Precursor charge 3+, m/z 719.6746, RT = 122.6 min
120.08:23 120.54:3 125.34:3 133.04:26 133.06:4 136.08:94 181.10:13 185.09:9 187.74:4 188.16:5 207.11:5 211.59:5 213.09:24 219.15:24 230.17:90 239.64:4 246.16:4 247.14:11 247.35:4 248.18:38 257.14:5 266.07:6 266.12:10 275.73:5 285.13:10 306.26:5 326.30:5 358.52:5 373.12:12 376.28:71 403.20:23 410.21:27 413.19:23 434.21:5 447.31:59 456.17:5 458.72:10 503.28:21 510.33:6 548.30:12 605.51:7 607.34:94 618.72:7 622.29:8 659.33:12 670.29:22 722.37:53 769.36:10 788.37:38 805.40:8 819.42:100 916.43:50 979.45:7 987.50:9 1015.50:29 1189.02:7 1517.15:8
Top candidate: FVFHQEQVYC(cam)PDC(cam)AK(tmt)
Estimated probability: 0.99
Modifications: carbamidomethylation on C10, carbamidomethylation on C13 and a TMT 6/10/11-plex tag on K15
Molecular formula: C94[13C]4H142N23[15N]O27S2
Intensity explained: 78%
Bond coverage: 11 of 14
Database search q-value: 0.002
Residues the ladder does not order: F1-V2, F3-Q5
Fragment matches: 120.08 (imm F), 133.04 (imm C(cam)), 136.08 (imm Y), 185.09 (PD-CO internal), 213.09 (PD internal), 219.15 (a2), 230.17 (intact tag), 247.14 (b2), 257.14 (FH-CO internal), 266.12 (HQ internal), 285.13 (FH internal), 373.12 (C(cam)PD internal), 376.28 (y1), 410.21 (y5++), 413.19 (FHQ internal), 447.31 (y2), 458.72 (b7++), 607.34 (y3), 659.33 (b5), 722.37 (y4), 788.37 (b6), 819.42 (y5), 916.43 (b7), 979.45 (y6), 987.50 (a8), 1015.50 (b8)

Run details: The origin of the sample is Homo sapiens. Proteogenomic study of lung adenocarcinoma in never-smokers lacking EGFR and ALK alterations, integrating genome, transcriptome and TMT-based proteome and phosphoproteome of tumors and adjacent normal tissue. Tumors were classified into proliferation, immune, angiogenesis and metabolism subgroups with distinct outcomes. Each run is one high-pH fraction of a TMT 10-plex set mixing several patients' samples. Conditions of this sample: material: lung tissue; clinical group: never-smoker lung adenocarcinoma without EGFR or ALK alteration; extract: tryptic peptides, high-pH reversed-phase fraction, global proteome; fraction: 8. enzyme=trypsin. For these measurements the instrument was Q Exactive and fragmentation was done by HCD.